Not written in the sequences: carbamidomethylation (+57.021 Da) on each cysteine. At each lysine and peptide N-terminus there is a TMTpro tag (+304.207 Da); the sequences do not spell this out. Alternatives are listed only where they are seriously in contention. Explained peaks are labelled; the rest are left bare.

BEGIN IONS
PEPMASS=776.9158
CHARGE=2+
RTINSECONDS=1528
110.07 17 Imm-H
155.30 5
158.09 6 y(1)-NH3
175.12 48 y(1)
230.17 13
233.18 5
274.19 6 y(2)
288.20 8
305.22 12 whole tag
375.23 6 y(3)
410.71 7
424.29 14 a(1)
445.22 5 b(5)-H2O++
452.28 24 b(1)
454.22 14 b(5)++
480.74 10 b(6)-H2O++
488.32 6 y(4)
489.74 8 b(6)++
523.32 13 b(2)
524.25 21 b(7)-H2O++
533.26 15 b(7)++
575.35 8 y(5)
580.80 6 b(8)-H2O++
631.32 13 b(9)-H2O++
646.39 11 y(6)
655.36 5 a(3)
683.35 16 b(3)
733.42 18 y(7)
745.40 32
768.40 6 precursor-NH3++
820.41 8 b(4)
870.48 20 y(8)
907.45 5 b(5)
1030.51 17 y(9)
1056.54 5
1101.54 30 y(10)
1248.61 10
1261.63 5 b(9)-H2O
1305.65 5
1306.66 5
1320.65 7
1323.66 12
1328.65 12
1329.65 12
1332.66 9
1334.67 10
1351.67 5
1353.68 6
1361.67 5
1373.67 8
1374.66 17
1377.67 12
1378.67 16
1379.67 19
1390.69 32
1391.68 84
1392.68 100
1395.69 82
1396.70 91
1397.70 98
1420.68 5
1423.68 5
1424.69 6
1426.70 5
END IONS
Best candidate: FACHSASLTVR
How sure: very strong, 99%
Modified residues: only the fixed ones
Elemental formula: C61[13C]7H110N18[15N]2O19S
Theoretical neutral mass: 1551.8152 Da
Error: +1.2 ppm
Bonds covered: 10 of 10
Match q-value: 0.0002
Species: Homo sapiens
Residues the ladder does not order: none

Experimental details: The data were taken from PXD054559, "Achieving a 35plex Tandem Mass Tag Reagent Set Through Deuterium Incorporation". Organism of origin: Homo sapiens. Recorded for this sample: material: cells. enzyme=trypsin. Fragmentation was carried out by HCD.